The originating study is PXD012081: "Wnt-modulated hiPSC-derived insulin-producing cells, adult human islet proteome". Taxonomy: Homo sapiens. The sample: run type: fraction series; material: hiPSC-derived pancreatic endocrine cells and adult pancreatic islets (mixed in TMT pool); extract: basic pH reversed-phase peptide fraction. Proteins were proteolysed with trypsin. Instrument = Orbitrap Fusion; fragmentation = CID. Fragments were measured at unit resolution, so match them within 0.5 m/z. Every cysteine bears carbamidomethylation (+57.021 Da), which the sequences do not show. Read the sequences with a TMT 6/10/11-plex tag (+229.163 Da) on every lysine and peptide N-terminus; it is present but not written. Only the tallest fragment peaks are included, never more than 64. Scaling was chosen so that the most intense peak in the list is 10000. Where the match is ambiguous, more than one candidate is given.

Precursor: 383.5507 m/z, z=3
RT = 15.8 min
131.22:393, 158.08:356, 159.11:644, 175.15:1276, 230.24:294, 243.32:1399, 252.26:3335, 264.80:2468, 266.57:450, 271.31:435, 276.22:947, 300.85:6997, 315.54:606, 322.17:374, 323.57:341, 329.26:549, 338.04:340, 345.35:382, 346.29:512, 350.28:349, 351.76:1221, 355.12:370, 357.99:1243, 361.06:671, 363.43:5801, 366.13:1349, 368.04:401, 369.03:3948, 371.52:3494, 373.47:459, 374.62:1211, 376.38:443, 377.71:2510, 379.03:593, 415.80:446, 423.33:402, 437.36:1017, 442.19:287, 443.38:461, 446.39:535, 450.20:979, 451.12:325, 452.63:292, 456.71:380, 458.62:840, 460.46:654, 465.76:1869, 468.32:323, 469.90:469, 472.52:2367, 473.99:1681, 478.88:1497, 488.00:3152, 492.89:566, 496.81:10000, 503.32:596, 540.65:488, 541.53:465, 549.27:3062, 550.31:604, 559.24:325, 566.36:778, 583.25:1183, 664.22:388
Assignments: Imm-W at 159.11 | y1 at 175.15 | b2 2+ at 243.32 | y2 at 276.22 | b3 2+ at 300.85 | b1 at 329.26 | y3 at 363.43 | precursor-H2O 3+ at 377.71 | b5 2+ at 437.36 | b6-H2O 2+ at 478.88 | b6 2+ at 488.00 | y4 at 549.27 | y4 iso1 at 550.31 | y5 at 664.22
Potential peptides:
* VRDWSTR, 99%
Calculated mass: 1147.6301 Da
Cleavages seen: 6 of 6
Protein: Scaffold protein ILK (ILK, Q13418)
Measured neutral mass: 1147.630 Da